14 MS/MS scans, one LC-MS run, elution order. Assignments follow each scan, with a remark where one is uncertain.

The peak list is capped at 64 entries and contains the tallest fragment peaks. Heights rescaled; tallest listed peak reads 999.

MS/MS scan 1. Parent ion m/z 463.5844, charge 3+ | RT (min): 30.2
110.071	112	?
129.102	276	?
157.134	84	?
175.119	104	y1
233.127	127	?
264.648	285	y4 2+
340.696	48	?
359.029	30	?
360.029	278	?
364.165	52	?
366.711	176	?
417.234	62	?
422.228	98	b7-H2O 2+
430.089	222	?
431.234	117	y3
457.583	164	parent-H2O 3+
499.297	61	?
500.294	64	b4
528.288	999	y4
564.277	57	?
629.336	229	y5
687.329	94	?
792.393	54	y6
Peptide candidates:
- RKNTPYTPQQR (0.99)
Mods: none
Precursor error: -0.5 ppm
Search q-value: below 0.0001

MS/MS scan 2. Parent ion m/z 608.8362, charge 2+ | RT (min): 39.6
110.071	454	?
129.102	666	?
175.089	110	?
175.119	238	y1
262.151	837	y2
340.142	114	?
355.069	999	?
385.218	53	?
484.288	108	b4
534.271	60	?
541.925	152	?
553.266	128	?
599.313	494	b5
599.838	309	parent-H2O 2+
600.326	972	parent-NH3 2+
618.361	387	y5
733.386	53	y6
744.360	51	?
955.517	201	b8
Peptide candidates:
- LRVDDKVESR (0.90)
Mods: none
Precursor error: +0.6 ppm
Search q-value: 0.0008

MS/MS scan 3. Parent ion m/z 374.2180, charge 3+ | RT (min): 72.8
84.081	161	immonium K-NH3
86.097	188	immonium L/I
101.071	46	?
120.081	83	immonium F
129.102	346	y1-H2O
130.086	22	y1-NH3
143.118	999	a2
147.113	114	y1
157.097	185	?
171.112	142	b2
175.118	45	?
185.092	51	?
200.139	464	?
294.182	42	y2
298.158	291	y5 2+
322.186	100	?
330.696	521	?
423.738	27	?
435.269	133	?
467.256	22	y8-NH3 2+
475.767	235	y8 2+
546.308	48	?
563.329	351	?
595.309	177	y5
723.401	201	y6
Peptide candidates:
- AVNIKTEAFK (0.99)
Mods: none
Precursor error: +3.0 ppm
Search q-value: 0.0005

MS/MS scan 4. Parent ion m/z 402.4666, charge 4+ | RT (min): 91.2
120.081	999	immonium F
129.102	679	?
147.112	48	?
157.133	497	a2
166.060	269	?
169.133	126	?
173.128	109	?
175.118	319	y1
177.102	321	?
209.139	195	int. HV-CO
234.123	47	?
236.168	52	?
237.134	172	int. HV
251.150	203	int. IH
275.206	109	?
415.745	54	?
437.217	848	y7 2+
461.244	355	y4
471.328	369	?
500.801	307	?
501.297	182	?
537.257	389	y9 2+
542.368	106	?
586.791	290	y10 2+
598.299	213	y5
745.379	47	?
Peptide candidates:
- ALIHVAEQFHQASR (0.99)
Mods: none
Precursor error: -0.2 ppm
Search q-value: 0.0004

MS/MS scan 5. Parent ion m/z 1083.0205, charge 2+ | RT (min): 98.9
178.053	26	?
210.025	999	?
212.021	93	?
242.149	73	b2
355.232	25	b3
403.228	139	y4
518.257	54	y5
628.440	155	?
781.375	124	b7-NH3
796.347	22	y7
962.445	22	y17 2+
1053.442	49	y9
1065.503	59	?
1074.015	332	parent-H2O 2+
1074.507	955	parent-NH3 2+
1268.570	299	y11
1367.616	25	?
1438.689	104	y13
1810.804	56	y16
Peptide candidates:
- QLIDEQAVSKQEYDDANAK (0.90)
Mods: none
Precursor error: -0.9 ppm
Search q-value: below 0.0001

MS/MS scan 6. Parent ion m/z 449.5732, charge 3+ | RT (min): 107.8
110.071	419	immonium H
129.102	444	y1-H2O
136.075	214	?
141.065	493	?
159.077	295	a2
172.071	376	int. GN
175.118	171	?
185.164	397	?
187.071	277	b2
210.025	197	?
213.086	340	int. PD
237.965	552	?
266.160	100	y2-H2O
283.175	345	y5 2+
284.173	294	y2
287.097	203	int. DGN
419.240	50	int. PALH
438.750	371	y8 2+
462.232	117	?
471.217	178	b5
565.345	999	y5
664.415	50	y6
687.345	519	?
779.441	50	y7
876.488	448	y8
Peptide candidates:
- ADGNLPDVPALHK (0.99)
Mods: none
Precursor error: -0.9 ppm
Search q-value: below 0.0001

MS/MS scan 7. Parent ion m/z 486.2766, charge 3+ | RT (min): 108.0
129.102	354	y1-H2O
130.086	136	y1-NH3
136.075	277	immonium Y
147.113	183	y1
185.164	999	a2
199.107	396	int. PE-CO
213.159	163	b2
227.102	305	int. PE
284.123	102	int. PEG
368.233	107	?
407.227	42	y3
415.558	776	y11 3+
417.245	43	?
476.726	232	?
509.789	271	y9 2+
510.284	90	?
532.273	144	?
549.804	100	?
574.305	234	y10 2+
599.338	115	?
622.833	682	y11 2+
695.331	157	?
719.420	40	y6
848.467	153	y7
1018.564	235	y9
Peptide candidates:
- LVPEGIEGRVPYK (0.99)
Mods: none
Precursor error: -0.4 ppm
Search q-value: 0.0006

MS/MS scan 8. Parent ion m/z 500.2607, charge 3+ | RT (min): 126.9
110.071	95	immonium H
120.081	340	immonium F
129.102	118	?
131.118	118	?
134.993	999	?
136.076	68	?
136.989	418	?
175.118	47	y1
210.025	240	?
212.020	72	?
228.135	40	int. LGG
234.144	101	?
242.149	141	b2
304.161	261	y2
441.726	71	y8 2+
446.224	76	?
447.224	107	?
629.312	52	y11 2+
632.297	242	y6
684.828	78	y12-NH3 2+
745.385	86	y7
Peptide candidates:
- LQVFEHLGGVDER (0.99)
Mods: none
Precursor error: +1.8 ppm
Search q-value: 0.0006

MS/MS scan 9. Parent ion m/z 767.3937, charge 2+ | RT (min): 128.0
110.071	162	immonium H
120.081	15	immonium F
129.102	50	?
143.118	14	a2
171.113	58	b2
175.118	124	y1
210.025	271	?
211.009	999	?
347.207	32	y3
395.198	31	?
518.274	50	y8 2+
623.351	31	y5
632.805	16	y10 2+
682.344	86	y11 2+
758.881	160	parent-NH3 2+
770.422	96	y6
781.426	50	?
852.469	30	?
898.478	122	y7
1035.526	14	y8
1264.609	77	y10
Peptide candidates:
- GLVDNHQFYLATR (0.50)
- GIVDNHQFYLATR (0.50)
I/L variants: identical fragment masses.

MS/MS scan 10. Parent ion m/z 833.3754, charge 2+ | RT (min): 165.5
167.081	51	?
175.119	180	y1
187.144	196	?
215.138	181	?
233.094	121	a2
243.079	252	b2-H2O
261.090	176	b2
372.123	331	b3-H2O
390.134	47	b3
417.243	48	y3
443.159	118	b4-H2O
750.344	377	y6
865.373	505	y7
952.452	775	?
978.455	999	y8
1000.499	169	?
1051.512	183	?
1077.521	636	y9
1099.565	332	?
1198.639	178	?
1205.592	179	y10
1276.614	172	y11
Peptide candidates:
- EMEAQVLDSMDLER (0.99)
Mods: none
Precursor error: -1.4 ppm
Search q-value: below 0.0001

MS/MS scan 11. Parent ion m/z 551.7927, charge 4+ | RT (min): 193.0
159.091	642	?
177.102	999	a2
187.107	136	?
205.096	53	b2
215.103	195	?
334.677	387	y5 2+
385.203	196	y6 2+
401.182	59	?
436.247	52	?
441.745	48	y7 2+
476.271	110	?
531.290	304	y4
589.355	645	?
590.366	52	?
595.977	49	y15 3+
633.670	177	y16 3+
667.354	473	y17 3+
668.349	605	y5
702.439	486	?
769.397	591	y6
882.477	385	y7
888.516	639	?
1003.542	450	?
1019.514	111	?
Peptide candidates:
- GFTLDRELGSFVLTHENIR (0.90)
Mods: none
Precursor error: +1.4 ppm
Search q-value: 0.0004

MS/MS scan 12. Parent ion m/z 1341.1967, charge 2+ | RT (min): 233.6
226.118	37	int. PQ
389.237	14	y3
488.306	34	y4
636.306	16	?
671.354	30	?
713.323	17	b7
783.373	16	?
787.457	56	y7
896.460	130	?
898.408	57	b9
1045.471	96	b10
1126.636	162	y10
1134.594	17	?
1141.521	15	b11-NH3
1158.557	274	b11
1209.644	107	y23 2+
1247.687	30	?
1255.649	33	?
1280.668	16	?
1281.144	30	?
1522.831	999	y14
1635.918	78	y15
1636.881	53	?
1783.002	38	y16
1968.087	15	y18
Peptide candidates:
- FDPQGPAGQFIPGLEPLEGEIVIEK picked at isotope +1 (0.90)
Mods: none

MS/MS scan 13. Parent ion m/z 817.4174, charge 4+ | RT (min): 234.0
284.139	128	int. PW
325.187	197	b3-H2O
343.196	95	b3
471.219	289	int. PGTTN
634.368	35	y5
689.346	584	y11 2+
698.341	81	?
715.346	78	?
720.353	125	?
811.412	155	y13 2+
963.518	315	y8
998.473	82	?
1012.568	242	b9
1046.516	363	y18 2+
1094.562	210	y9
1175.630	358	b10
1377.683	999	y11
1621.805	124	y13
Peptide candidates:
- LTQIGLKEEYPGTTNPFPWMSEIMDLKK (0.90)
Mods: none
Precursor error: +0.1 ppm
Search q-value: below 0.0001

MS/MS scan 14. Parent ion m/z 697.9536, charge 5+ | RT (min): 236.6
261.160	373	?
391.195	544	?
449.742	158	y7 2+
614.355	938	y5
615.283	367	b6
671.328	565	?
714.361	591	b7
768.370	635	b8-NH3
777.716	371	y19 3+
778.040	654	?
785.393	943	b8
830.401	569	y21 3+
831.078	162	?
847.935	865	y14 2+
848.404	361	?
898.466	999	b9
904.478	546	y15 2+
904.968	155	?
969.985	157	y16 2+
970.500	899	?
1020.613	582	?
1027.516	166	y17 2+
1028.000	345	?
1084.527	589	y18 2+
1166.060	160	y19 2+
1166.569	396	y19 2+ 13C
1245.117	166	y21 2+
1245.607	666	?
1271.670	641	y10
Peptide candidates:
- LMNAANVAIVSAYNDMLSAHQPYLHFPEQIK (0.90)
Mods: none
Precursor error: +1.3 ppm
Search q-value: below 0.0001

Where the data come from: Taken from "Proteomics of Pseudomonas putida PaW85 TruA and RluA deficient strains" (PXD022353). Sample species: Pseudomonas putida KT2440. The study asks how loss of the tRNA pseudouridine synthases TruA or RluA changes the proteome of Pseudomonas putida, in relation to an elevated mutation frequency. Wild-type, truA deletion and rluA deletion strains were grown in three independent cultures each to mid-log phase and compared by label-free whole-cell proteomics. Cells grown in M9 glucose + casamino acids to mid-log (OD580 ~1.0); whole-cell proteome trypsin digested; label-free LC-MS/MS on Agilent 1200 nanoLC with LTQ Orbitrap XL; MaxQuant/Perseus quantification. The sample: strain: PaW85 (KT2440 isogenic); material: whole cells; genotype: rluA deletion; medium: M9 glucose + casamino acids; time: mid-log phase. Proteins were subjected to digestion with trypsin. The instrument in this experiment was LTQ Orbitrap XL.